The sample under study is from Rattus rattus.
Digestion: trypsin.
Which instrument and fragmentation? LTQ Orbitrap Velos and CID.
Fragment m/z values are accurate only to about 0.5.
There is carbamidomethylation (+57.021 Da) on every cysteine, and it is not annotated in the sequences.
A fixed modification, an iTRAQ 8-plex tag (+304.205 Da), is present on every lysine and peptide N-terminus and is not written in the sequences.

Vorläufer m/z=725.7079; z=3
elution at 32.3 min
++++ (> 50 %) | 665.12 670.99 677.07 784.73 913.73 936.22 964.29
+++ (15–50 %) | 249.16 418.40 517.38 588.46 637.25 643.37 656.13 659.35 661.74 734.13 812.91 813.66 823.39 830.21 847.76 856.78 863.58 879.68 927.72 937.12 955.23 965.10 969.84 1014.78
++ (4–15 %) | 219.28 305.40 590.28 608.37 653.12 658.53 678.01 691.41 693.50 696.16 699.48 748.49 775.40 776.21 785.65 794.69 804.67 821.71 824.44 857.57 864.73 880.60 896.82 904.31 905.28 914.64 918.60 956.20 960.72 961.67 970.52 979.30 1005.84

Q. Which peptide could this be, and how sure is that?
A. IVACDGKNTGSNTTE
Probability: 99%

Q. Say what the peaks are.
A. y2 249.16 | b1 418.40 | b2 517.38 | b3 588.46 | y6-H2O 590.28 | y6 608.37 | b7++ 677.07 | y7-H2O 691.41 | b8++ 734.13 | b4 748.49 | b9++ 784.73 | y12++ 794.69 | b10++ 812.91 | y8 823.39 | y8 isotope 824.44 | y13++ 830.21 | b11++ 856.78 | b5 863.58 | b5 isotope 864.73 | y14++ 879.68 | b12++ 913.73 | b13-H2O++ 955.23 | b13++ 964.29 | b14++ 1014.78

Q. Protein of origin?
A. Transcription initiation factor IIA subunit 2 (Gtf2a2, O08950, Rattus norvegicus), residues 95 to 109.

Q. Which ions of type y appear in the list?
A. y2, y6, y8, y12, y13 and y14.

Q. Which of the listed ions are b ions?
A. b1, b2, b3, b4, b5, b7, b8, b9, b10, b11, b12, b13 and b14.

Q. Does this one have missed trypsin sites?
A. Total missed: 1 (after K7).